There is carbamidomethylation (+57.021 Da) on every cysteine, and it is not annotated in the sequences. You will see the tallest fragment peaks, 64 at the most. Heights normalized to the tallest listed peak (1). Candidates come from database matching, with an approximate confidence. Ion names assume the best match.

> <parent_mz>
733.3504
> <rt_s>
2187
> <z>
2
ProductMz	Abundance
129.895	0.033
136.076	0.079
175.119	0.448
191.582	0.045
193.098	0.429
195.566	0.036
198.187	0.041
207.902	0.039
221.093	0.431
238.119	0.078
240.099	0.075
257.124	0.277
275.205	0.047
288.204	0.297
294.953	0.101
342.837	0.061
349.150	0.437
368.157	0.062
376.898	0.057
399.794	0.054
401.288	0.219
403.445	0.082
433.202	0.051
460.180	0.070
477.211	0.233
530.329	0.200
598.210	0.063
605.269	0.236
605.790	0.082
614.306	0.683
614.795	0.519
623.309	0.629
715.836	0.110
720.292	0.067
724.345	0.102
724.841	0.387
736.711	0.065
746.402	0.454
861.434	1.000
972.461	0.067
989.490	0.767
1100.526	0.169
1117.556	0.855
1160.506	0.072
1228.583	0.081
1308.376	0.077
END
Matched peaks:
mz,ion
175.119,y1 +R
288.204,y2 +L
401.288,y3 +L
530.329,y4 +E
746.402,y6 +SQ[Deamidated]
861.434,y7 +D
989.490,y8 +Q
1117.556,y9 +Q
623.309,y10++ +Q
221.093,b2 +GY
349.150,b3 +Q
477.211,b4 +Q
605.269,b5 +Q
720.292,b6 +D
972.461,y8-NH3
1100.526,y9-NH3
1228.583,y10-NH3
614.306,y10-H2O++
614.795,y10-NH3++
460.180,b4-NH3
193.098,a2
724.345,precursor-H2O++
724.841,precursor-NH3++
257.124,int(QQ)
136.076,imm. Y
Shortlist:
1. GYQQQDSQ[Deamidated]ELLR (99%)
Mods: deamidation on Q8
Precursor error: +1.2 ppm
Matched intensity: 87%
Bond coverage: 9 of 11
Protein's organism: Homo sapiens
Precursor neutral mass: 1464.686 Da
Order not shown by the fragments: G1-Y2, S7-Q8

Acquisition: The analysed material came from Homo sapiens. The peptides come from proteins digested with trypsin. Fragmentation mode: HCD.